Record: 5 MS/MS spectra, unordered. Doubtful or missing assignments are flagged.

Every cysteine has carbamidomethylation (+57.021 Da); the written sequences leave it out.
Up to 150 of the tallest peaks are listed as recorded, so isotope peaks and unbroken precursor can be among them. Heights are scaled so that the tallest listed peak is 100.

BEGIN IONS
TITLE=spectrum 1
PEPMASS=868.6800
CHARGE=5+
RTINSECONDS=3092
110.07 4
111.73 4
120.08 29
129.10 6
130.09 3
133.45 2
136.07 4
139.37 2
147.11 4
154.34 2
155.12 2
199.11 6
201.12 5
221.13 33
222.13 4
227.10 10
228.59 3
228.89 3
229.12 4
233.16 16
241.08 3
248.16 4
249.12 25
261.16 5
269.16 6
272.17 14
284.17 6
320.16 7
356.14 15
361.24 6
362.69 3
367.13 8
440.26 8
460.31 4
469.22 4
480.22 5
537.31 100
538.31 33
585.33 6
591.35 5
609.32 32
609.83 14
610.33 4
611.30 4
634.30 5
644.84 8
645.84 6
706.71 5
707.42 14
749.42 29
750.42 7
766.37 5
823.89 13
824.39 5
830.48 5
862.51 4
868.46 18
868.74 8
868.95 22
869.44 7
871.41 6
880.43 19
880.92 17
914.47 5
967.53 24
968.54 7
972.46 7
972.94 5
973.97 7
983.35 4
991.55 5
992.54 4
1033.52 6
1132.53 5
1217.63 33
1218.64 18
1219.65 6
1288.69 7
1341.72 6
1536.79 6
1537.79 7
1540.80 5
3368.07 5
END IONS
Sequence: FLPFKVVEKKTKPYIQVDIGGGQTKTFAPEEISAMVLTK with an M+1 precursor (more likely than not); or FLPFKVVEKKTKPYIQVDIGGGQ[Deamidated]TKTFAPEEISAMVLTK (less likely)
Protein: Endoplasmic reticulum chaperone BiP (HSPA5, P11021); Protein positions: 114-152; Taxon: Homo sapiens
Peak labels (best match):
imm. F: 120.08
y1-H2O: 129.10
y1-NH3: 130.09
imm. Y: 136.07
y1: 147.11
a2: 233.16
y2: 248.16
b2: 261.16
int. TFA: 320.16
int. PEE: 356.14
y3: 361.24
y4: 460.31
y5: 591.35
y11^2+: 609.32
y11^2+ isotope: 609.83
y11^2+ 2nd isotope: 610.33
y12^2+: 644.84
y7: 749.42
y8: 862.51
y9: 991.55
y9 isotope: 992.54
y11: 1217.63
y12: 1288.69
y14: 1536.79
y14 isotope: 1537.79

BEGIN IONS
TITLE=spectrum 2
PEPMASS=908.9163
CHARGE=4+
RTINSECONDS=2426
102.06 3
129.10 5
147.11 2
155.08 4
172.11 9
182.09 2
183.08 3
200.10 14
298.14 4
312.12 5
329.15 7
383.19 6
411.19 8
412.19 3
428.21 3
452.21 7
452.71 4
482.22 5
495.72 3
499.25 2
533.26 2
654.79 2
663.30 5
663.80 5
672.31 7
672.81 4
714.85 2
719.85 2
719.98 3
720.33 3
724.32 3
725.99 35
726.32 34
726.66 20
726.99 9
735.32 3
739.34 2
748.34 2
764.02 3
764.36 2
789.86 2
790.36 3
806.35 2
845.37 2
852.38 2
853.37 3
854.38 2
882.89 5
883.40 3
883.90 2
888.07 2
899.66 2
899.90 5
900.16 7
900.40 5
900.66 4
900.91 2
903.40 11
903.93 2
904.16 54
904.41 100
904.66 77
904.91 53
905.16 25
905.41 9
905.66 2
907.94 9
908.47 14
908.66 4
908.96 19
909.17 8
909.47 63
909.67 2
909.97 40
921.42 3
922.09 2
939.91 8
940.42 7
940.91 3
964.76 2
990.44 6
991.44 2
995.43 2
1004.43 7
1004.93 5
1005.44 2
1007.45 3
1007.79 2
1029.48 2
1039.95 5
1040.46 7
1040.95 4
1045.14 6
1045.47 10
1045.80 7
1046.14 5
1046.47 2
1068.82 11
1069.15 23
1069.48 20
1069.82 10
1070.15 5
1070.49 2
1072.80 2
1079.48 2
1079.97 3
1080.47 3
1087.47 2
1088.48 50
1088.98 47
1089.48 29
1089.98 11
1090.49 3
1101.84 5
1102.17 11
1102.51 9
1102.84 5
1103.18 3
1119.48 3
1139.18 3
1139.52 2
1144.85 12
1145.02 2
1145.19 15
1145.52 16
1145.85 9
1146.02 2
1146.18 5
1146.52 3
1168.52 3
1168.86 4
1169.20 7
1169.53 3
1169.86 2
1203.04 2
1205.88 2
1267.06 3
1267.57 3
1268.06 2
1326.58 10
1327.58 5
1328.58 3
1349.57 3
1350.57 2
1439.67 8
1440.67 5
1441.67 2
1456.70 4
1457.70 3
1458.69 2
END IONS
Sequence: QAEVANQETKEDLPAENGETKTEESPASDEAGEK with an M+1 precursor (highly likely)
Protein: Non-histone chromosomal protein HMG-14 (HMGN1, P05114); Protein positions: 62-95; Taxon: Homo sapiens
Peak labels:
imm. E: 102.06
y1-H2O: 129.10
y1: 147.11
a2: 172.11
b2-H2O: 182.09
b2-NH3: 183.08
b2: 200.10
int. PAE: 298.14
b3-NH3: 312.12
b3: 329.15
b4-NH3: 411.19
b4-NH3 isotope: 412.19
b4: 428.21
y9^2+: 452.21
y9^2+ isotope: 452.71
b5-NH3: 482.22
y10^2+: 495.72
b5: 499.25
y5: 533.26
b12-H2O^2+: 663.30
b12-NH3^2+: 663.80
b12^2+: 672.31
b12^2+ isotope: 672.81
b13-H2O^2+: 719.85
b13-NH3^2+: 720.33
b7-NH3: 724.32
y21^3+: 725.99
y21^3+ isotope: 726.32
y21^3+ 2nd isotope: 726.66
y21^3+ 3rd isotope: 726.99
y7: 735.32
y14^2+: 739.34
y15^2+: 789.86
y15^2+ isotope: 790.36
y8: 806.35
y16-H2O^2+: 845.37
b8-H2O: 852.38
b8-NH3: 853.37
y17^2+: 882.89
y17^2+ isotope: 883.40
y17^2+ 2nd isotope: 883.90
y9: 903.40
precursor-H2O^4+: 904.16
precursor-NH3^4+: 904.41
precursor-NH3^4+ isotope: 904.66
precursor-NH3^4+ 2nd isotope: 904.91
precursor-NH3^4+ 3rd isotope: 905.16
precursor^4+: 908.66
y26^3+: 921.42
y18^2+: 939.91
y18^2+ isotope: 940.42
y18^2+ 2nd isotope: 940.91
y10: 990.44
y10 isotope: 991.44
y19-H2O^2+: 995.43
y19^2+: 1004.43
y19^2+ isotope: 1004.93
y19^2+ 2nd isotope: 1005.44
y20^2+: 1039.95
y20^2+ isotope: 1040.46
y20^2+ 2nd isotope: 1040.95
y29^3+: 1045.14
y29^3+ isotope: 1045.47
y29^3+ 2nd isotope: 1045.80
y29^3+ 3rd isotope: 1046.14
y30^3+: 1068.82
y30^3+ isotope: 1069.15
y30^3+ 2nd isotope: 1069.48
y30^3+ 3rd isotope: 1069.82
y21-H2O^2+: 1079.48
y21-NH3^2+: 1079.97
y21-NH3^2+ isotope: 1080.47
y21^2+: 1088.48
y21^2+ isotope: 1088.98
y21^2+ 2nd isotope: 1089.48
y21^2+ 3rd isotope: 1089.98
y31^3+: 1101.84
y31^3+ isotope: 1102.17
y31^3+ 2nd isotope: 1102.51
y31^3+ 3rd isotope: 1102.84
y11: 1119.48
y32^3+: 1144.85
y22^2+: 1145.02
y32^3+ isotope: 1145.19
y32^3+ 2nd isotope: 1145.52
y32^3+ 3rd isotope: 1145.85
y33^3+: 1168.52
y33^3+ isotope: 1168.86
y33^3+ 2nd isotope: 1169.20
y33^3+ 3rd isotope: 1169.53
y24^2+: 1267.06
y24^2+ isotope: 1267.57
y24^2+ 2nd isotope: 1268.06
b12-NH3: 1326.58
b12-NH3 isotope: 1327.58
b12-NH3 2nd isotope: 1328.58
y13: 1349.57
y13 isotope: 1350.57
b13-NH3: 1439.67
b13-NH3 isotope: 1440.67
b13-NH3 2nd isotope: 1441.67
b13: 1456.70
b13 isotope: 1457.70

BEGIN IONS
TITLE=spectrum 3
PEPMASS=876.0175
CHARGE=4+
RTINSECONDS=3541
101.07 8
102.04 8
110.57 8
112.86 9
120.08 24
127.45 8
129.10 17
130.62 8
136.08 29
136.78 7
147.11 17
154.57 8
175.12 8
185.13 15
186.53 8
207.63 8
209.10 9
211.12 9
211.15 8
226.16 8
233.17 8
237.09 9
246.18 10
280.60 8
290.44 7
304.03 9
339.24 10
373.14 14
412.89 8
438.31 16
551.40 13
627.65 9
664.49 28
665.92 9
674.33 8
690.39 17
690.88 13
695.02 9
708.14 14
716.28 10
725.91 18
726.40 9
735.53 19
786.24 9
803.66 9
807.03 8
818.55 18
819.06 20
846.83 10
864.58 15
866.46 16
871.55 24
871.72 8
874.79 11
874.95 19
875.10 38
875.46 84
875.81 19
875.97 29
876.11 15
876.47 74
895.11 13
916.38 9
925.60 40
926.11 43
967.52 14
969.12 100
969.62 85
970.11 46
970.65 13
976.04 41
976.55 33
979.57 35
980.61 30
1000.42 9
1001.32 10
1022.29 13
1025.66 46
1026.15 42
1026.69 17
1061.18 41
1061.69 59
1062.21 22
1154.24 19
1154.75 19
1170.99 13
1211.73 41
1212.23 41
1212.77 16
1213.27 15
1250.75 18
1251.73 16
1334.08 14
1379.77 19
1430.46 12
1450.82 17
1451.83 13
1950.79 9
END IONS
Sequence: KPLVIIAEDVDGEALSTLVLNRLKVGLQVVAVK with an M+1 precursor (highly likely)
Protein: 60 kDa heat shock protein, mitochondrial (HSPD1, P10809); Protein positions: 269-301; Taxon: Homo sapiens
Peak labels:
imm. Q: 101.07
y1-H2O: 129.10
y1: 147.11
b4-NH3^2+: 211.15
b2: 226.16
y2: 246.18
b3: 339.24
int. DGEA: 373.14
b4: 438.31
b5: 551.40
b6: 664.49
b13^2+: 690.39
b14^2+: 725.91
b7: 735.53
y15^2+: 818.55
y15^2+ isotope: 819.06
y17^2+: 925.60
y17^2+ isotope: 926.11
y18^2+: 969.12
y18^2+ isotope: 969.62
b9: 979.57
y19^2+: 1025.66
y20^2+: 1061.18
y20^2+ isotope: 1061.69
y23^2+: 1211.73
y23^2+ isotope: 1212.23
b13: 1379.77

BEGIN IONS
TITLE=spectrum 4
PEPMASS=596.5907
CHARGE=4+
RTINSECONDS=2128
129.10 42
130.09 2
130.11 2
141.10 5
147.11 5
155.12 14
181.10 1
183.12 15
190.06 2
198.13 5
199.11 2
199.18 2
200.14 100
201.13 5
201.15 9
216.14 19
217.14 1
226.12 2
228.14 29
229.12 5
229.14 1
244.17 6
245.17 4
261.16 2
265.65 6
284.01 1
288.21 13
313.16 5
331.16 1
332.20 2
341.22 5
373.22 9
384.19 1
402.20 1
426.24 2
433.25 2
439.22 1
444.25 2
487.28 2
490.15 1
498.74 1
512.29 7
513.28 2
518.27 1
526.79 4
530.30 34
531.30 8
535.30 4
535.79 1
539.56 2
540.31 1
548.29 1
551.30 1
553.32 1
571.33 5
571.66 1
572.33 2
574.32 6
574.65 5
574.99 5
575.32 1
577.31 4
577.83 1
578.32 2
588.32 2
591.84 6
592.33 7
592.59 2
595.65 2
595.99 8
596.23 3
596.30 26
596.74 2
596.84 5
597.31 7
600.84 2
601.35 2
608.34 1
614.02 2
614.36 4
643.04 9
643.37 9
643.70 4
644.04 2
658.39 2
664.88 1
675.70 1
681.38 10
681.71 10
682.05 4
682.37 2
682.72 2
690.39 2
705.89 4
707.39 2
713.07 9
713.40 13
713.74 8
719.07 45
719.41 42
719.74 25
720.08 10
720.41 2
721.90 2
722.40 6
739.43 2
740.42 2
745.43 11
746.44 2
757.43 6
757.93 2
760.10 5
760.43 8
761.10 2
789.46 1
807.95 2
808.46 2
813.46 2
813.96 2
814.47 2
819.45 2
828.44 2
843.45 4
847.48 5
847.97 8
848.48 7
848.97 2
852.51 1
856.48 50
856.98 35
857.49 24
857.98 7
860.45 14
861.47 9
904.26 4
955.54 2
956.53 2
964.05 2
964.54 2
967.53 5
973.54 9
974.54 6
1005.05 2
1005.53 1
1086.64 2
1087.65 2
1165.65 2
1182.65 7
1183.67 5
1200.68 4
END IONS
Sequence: NILDSKPTANKKCDLISIPKK (highly likely)
Protein: Coronin-1C (CORO1C, Q9ULV4); Protein positions: 408-428; Taxon: Homo sapiens
Peak labels:
y1-H2O: 129.10
y1-NH3: 130.09
y1-H2O isotope: 130.11
y1: 147.11
a2: 200.14
a2 isotope: 201.15
b2: 228.14
b2 isotope: 229.14
int. DSK-H2O: 313.16
int. DSK: 331.16
b3: 341.22
int. PTAN: 384.19
b8-H2O^2+: 426.24
b4-NH3: 439.22
int. PTANK: 512.29
b11^2+: 591.84
precursor-NH3^4+: 592.33
precursor-NH3^4+ isotope: 592.59
y16^3+: 614.36
y14^2+: 808.46
y15-H2O^2+: 847.97
y15-H2O^2+ isotope: 848.48
y15-H2O^2+ 2nd isotope: 848.97
y17-H2O^2+: 955.54
y17^2+: 964.54
b11-NH3: 1165.65
b11: 1182.65
y10-H2O: 1183.67

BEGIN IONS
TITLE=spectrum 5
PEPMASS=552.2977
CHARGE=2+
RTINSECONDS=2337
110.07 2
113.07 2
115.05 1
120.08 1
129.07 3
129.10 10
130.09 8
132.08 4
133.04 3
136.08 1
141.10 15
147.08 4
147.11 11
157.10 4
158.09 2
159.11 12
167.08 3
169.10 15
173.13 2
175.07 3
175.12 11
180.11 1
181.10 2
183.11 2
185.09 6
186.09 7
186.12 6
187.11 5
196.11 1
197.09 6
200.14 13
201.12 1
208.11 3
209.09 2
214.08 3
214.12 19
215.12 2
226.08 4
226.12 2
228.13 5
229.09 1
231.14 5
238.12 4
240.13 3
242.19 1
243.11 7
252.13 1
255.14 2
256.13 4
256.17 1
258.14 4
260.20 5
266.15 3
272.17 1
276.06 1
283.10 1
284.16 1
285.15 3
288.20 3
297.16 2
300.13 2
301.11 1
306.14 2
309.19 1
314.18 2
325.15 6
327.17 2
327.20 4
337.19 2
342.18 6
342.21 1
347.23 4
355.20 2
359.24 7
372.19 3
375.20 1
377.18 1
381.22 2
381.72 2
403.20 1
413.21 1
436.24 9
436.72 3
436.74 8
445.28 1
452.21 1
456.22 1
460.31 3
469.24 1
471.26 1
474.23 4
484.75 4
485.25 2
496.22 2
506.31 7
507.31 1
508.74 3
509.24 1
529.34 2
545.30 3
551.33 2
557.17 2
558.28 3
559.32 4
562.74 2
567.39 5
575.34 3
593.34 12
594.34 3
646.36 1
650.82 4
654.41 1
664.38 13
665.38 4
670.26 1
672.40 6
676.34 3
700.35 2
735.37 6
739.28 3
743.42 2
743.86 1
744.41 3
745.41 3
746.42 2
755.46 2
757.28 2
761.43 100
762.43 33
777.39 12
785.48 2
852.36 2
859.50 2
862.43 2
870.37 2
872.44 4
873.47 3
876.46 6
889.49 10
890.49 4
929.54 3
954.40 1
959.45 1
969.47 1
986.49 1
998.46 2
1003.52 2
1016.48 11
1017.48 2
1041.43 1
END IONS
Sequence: VNQPASFAIR with an M+1 precursor (highly likely)
Protein: Filamin-B (FLNB, O75369); Protein positions: 2302-2311; Taxon: Homo sapiens
Peak labels:
imm. F: 120.08
int. PA-CO: 141.10
y1-NH3: 158.09
int. PA: 169.10
y1: 175.12
a2: 186.12
b2-H2O: 196.11
b2-NH3: 197.09
b2: 214.12
b2 isotope: 215.12
int. QP: 226.12
int. PAS-H2O: 238.12
int. NQ: 243.11
int. PAS: 256.13
y2: 288.20
int. QPA: 297.16
int. ASF: 306.14
a3: 314.18
b3-NH3: 325.15
b3: 342.18
y3-NH3: 342.21
y3: 359.24
int. ASFA: 377.18
y7^2+: 381.22
y7^2+ isotope: 381.72
int. PASF: 403.20
y8-H2O^2+: 436.24
y8-H2O^2+ isotope: 436.74
int. PASFA: 474.23
y4: 506.31
y4 isotope: 507.31
y5: 593.34
y5 isotope: 594.34
y6-H2O: 646.36
y6: 664.38
y6 isotope: 665.38
y7-H2O: 743.42
y7-NH3: 744.41
y7-NH3 isotope: 745.41
y7-NH3 2nd isotope: 746.42
y7: 761.43
y7 isotope: 762.43
y8: 889.49
y8 isotope: 890.49

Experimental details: The sample originates from Homo sapiens. enzyme=trypsin. How were the ions fragmented? By HCD.